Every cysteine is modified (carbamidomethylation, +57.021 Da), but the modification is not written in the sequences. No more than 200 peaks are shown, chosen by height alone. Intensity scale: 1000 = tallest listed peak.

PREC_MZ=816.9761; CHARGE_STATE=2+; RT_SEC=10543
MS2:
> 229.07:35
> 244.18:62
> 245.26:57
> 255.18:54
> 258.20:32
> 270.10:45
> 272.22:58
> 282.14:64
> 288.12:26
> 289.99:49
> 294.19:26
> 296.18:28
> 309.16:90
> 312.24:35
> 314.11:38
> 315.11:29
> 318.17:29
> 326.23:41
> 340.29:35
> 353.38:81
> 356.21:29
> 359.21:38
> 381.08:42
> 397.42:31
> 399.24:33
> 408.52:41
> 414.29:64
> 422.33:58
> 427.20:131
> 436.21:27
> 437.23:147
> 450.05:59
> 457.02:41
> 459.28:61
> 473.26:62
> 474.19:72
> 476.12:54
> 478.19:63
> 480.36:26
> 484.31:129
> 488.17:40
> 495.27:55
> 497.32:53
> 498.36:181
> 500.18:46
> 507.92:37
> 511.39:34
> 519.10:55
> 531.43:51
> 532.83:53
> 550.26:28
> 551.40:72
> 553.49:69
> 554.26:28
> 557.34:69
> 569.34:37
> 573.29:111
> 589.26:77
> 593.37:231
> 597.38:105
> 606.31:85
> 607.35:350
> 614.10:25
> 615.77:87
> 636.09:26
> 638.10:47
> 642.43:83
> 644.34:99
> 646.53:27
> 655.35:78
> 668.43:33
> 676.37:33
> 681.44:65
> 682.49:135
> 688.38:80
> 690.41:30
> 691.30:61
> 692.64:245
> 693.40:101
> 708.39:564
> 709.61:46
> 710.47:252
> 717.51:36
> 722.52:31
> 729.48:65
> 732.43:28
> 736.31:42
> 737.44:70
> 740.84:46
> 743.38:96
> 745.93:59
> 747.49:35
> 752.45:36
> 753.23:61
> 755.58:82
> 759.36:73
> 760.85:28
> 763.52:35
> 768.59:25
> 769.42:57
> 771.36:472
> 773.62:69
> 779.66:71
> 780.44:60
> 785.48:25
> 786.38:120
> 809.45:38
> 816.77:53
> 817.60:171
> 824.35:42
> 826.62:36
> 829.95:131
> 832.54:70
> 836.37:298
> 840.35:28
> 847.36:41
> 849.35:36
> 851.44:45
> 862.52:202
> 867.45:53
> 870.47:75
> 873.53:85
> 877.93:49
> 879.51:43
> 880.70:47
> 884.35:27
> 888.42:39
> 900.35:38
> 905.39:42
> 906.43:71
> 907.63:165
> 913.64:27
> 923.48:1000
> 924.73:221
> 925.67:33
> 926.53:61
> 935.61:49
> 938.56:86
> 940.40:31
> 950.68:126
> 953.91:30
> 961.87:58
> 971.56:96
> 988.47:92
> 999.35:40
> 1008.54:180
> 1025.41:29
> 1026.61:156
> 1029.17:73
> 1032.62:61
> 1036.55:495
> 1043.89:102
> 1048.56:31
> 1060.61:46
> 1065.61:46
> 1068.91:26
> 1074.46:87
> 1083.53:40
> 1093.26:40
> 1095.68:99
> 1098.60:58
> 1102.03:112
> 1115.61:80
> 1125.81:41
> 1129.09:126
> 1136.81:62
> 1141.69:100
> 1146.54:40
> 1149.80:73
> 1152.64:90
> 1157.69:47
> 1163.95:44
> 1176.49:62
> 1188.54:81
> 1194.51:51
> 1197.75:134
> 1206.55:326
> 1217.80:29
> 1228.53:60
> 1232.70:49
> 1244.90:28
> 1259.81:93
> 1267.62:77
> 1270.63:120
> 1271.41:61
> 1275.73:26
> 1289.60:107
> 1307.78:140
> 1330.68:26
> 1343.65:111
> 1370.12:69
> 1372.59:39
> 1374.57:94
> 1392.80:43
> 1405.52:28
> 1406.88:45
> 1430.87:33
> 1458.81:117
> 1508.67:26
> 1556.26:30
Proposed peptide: LLVTGLLSQTGLFDR
Reliability: 99%
PTMs: none
Mass error: +8.0 ppm
Matched peaks: 326.23 b3, 427.20 b4, 437.23 y3, 484.31 b5, 550.26 y4, 589.26 y5-H2O, 597.38 b6, 607.35 y5, 682.49 a7, 691.30 y6-NH3, 708.39 y6, 710.47 b7, 836.37 y7, 906.43 y8-NH3, 907.63 b9-H2O, 923.48 y8, 1008.54 b10-H2O, 1026.61 b10, 1036.55 y9, 1065.61 b11-H2O, 1206.55 y11, 1307.78 y12, 1343.65 b13, 1458.81 b14

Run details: The sample under study is from Leishmania donovani. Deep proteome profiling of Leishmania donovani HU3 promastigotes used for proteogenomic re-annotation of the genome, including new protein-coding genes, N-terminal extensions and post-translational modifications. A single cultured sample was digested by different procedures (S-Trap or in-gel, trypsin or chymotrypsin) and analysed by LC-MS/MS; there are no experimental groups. Sample details: strain: HU3; material: promastigote cells; time: mid-logarithmic growth phase; medium: RPMI with 10% fetal bovine serum and hemin. Protein digestion was performed with trypsin. Instrument = LTQ Orbitrap Velos. Fragments were measured at unit resolution, so match them within 0.5 m/z.